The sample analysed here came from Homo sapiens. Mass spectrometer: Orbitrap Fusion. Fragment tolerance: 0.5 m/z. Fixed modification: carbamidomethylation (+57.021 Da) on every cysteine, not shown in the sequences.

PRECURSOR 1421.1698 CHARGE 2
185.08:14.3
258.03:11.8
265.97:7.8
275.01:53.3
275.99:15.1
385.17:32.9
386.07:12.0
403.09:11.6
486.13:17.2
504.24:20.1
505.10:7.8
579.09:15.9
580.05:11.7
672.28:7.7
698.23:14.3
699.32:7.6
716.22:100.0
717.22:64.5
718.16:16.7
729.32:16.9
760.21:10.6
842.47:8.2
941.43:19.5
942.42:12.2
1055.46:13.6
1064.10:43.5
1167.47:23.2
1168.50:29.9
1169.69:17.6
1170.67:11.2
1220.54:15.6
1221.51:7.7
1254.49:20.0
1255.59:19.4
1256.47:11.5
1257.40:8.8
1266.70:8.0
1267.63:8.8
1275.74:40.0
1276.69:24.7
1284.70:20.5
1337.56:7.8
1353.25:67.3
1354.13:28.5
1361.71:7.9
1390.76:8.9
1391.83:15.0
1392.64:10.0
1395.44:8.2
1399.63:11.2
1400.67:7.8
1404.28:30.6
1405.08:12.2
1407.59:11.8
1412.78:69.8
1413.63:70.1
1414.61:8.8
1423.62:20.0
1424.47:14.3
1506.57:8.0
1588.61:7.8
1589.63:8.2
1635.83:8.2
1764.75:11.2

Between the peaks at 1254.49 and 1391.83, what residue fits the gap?
The spacing comes out at 137.34. That corresponds to histidine (H), residue mass 137.06.

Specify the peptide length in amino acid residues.
The peptide has 24 residues.

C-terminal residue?
Arginine, written R.

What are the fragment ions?
185.08 y1, 385.17 y3, 672.28 y5, 729.32 y6, 842.47 y7, 941.43 y8, 1167.47 y10, 1254.49 y11, 1391.83 y12, 275.01 b2, 403.09 b3, 504.24 b4, 716.22 b6, 258.03 b2-NH3, 486.13 b4-H2O, 698.23 b6-H2O, 505.10 b4 iso1, 942.42 y8 iso1, 1255.59 y11 iso1, 1392.64 y12 iso1

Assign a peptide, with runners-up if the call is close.
HHQTPDPHQEENHSPEVIGTWSLR[Label:13C(6)15N(4)] - 0.99

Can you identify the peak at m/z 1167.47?
Ion y10 is the peak at m/z 1167.47: the last 10 residues (PEVIGTWSLR), charge 1+.

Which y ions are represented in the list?
y1, y3, y5, y6, y7, y8, y10, y11 and y12.